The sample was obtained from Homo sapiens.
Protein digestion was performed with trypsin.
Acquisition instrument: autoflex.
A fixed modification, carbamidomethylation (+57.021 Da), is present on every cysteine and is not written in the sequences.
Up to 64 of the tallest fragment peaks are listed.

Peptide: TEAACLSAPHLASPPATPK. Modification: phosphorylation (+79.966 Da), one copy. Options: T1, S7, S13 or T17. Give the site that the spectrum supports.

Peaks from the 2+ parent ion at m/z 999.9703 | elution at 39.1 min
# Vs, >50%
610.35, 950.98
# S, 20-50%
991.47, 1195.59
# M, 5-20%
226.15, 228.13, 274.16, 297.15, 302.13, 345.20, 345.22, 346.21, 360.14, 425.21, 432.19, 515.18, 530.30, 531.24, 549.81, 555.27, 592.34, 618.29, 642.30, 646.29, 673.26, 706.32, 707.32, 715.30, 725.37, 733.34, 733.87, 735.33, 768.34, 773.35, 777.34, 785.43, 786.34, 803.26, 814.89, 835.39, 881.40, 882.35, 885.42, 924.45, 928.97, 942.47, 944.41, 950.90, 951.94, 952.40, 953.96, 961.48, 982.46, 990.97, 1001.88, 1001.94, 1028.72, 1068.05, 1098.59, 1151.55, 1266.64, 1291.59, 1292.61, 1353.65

The peptide is TEAACLSAPHLAS(+79.97)PPATPK; the site is S13. Putting the modification on S13 matches y3 at 345.22 and y6 at 610.35; putting it on T17 does not. With the modification on S13 there is a fit to y7 at 777.34, y9 at 961.48 and y11 at 1195.59; with it on S7 there is not. When tested against b3 at 302.13, b6 at 646.29 and y11 at 1195.59, the placement at S13 holds and the placement at T1 does not.

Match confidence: 99%
Ion assignments: y3 +TPK at 345.22, y6 +PPA at 610.35, y7 +S(+79.97) at 777.34, y9 +LA at 961.48, y11 +PH at 1195.59, y13 +SA at 1353.65, y14(2+) +L at 733.87, b3 +TEA at 302.13, b6 +ACL at 646.29, b11 at 1151.55, y2-H2O at 226.15, y6-H2O at 592.34, b7-H2O at 715.30, b8-H2O at 786.34, b13-H3PO4 at 1291.59, a6 at 618.29, prec-H3PO4(2+) at 950.98, prec-H2O(2+) at 990.97, prec-NH3(2+) at 991.47, int(ACLS) at 432.19, b13-H3PO4 13C at 1292.61